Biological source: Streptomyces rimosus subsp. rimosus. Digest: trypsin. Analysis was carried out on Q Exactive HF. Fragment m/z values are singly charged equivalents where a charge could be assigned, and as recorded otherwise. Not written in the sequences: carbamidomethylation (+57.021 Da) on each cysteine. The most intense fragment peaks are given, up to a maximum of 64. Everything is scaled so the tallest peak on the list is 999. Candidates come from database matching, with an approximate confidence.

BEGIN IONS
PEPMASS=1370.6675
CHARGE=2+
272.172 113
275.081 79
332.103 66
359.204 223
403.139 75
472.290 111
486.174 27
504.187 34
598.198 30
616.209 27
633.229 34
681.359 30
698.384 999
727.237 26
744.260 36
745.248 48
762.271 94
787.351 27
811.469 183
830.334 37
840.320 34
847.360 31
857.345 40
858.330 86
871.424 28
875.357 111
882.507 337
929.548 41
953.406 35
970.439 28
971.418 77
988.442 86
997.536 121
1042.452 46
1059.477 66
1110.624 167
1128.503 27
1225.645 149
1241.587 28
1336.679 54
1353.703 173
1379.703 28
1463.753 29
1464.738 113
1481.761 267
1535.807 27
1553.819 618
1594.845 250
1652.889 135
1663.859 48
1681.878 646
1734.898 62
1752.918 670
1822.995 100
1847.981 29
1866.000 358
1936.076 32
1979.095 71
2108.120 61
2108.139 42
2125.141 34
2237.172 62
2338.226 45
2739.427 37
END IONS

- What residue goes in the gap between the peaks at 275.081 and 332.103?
  The spacing of 57.022 matches glycine (G), whose residue mass is 57.021.

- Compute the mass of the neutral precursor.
  A neutral mass of 2739.320 Da follows from (m/z − 1.00728) × 2.

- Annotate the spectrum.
  272.172,y(2) +PR
359.204,y(3) +S
472.290,y(4) +I
698.384,y(6) +PE
811.469,y(7) +L
882.507,y(8) +A
997.536,y(9) +D
1110.624,y(10) +L
1225.645,y(11) +D
1353.703,y(12) +Q
1481.761,y(13) +Q
1594.845,y(14) +L
1681.878,y(15) +S
1752.918,y(16) +A
1866.000,y(17) +L
1979.095,y(18) +L
2108.120,y(19) +E
2237.172,y(20) +E
2338.226,y(21) +T
275.081,b(2) +NC
332.103,b(3) +G
403.139,b(4) +A
504.187,b(5) +T
633.229,b(6) +E
762.271,b(7) +E
875.357,b(8) +L
988.442,b(9) +L
1059.477,b(10) +A
681.359,y(6)-NH3
1336.679,y(12)-NH3
1463.753,y(13)-H2O
1464.738,y(13)-NH3
1663.859,y(15)-H2O
1734.898,y(16)-H2O
1847.981,y(17)-H2O
486.174,b(5)-H2O
616.209,b(6)-NH3
744.260,b(7)-H2O
745.248,b(7)-NH3
857.345,b(8)-H2O
858.330,b(8)-NH3
970.439,b(9)-H2O
971.418,b(9)-NH3
1042.452,b(10)-NH3
1128.503,b(11)-H2O
1241.587,b(12)-H2O
847.360,a(8)

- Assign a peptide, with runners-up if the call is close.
  NCGATEELLASLQQDLDALPEISPR (99%)

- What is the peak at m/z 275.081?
  Ion: b(2). m/z: 275.081. Corresponds to the first 2 residues (NC), charge 1+.